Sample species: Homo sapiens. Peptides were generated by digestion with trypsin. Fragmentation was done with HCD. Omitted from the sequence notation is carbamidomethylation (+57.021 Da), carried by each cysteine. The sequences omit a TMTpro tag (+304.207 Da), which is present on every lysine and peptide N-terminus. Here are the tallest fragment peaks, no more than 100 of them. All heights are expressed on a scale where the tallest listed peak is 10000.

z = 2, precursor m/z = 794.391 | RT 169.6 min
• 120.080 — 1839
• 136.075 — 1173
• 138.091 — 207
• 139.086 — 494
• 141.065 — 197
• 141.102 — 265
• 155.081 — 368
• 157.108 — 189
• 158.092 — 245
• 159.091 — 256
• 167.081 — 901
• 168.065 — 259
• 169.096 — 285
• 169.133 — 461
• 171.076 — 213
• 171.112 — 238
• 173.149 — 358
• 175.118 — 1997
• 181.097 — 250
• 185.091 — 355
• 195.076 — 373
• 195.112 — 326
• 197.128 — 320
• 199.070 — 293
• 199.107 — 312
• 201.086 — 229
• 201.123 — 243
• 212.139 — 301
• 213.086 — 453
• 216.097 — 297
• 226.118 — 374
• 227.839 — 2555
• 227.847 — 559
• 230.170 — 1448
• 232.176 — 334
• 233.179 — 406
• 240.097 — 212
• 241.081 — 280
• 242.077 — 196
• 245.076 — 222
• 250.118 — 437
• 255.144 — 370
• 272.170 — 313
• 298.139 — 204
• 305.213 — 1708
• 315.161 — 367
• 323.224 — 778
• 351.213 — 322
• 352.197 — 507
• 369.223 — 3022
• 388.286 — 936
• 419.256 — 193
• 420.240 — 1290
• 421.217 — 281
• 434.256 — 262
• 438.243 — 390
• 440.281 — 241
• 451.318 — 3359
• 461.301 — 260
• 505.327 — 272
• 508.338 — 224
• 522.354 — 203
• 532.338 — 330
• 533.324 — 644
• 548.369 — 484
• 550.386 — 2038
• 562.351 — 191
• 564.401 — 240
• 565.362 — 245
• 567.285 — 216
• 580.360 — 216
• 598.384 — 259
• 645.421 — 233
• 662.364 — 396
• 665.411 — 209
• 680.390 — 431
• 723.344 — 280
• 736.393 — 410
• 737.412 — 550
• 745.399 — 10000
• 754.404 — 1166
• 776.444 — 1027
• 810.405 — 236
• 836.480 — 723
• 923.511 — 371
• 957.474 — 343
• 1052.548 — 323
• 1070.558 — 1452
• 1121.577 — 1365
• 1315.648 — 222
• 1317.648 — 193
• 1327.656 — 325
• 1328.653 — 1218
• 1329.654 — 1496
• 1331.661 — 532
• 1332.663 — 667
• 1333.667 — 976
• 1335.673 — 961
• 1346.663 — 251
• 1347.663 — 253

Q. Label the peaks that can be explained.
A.
120.08 Imm-F
157.11 y1-H2O
158.09 y1-NH3
175.12 y1
255.14 y2-NH3
272.17 y2
305.21 cleaved tag
351.21 y3-H2O
352.20 y3-NH3
369.22 y3
420.24 b1
438.24 y4-H3PO4
505.33 a2
533.32 b2
567.29 y5-H3PO4
680.39 b3
737.41 b4
745.40 prec-H3PO4++
810.41 y8-H3PO4
836.48 b5
923.51 b6
957.47 y9-H3PO4
1052.55 b7
1070.56 y10-H3PO4
1121.58 b8-H3PO4

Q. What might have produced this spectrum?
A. DIFGVSES[+79.9663]PPR (0.99)

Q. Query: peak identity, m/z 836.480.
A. That's b5 at m/z 836.480, in other words the first 5 residues (DIFGV), charge 1+.

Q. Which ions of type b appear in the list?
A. b1, b2, b3, b4, b5, b6 and b7.